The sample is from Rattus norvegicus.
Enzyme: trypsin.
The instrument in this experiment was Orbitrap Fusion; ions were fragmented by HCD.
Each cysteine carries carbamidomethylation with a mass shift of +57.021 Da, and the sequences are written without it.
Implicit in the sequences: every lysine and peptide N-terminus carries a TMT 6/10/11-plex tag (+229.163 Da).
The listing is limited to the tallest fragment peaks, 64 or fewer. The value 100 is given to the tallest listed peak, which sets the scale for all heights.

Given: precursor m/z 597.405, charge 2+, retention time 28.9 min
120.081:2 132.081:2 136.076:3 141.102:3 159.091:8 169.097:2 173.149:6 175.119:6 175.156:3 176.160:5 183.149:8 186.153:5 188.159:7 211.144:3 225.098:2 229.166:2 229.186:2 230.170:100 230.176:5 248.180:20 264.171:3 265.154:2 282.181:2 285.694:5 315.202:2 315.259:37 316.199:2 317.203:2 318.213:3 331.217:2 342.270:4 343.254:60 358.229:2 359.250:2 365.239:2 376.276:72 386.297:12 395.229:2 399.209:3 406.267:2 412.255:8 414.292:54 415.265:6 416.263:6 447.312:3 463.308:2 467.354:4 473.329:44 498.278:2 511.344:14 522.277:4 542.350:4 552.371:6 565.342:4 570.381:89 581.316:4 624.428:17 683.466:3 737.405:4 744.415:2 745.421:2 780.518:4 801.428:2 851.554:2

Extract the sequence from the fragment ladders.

In neutral form, the 2+ precursor at m/z 597.405 has a mass of 1192.795 Da.

y series, reading in from the C-terminus, initial value water plus a proton (19.018):
y1 376.276: +357.258 = K(+229.16)
y2 473.329: +97.053 = P
y3 570.381: +97.052 = P
y4 683.466: +113.085 = L/I
y5 780.518: +97.052 = P
y6 851.554: +71.036 = A
From the final y ion to the whole peptide (MH+): 342.25 = L/I with the terminal +229.16

The b series is read from the N-terminus and starts from a proton (1.007):
b1 343.254: +342.247 = L/I with the terminal +229.16
b2 414.292: +71.038 = A
b3 511.344: +97.052 = P
b4 624.428: +113.084 = L/I
Remainder from the last b ion to MH+ minus water: 551.36 = a stretch of undetermined residues

matched_peptide = LAPIPPK; calculated_mass = 1192.795 Da. The masses do not tell L from I, so that choice is not read from the ladders.

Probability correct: 99%
Peak identities:
* 141.102 = internal-AP-CO
* 169.097 = internal-AP
* 183.149 = internal-PI-CO
* 211.144 = internal-PI
* 230.170 = whole tag
* 282.181 = internal-API
* 315.259 = a1
* 343.254 = b1
* 359.250 = y1-NH3
* 376.276 = y1
* 386.297 = a2
* 414.292 = b2
* 473.329 = y2
* 511.344 = b3
* 552.371 = y3-H2O
* 570.381 = y3
* 624.428 = b4
* 683.466 = y4
* 780.518 = y5
* 851.554 = y6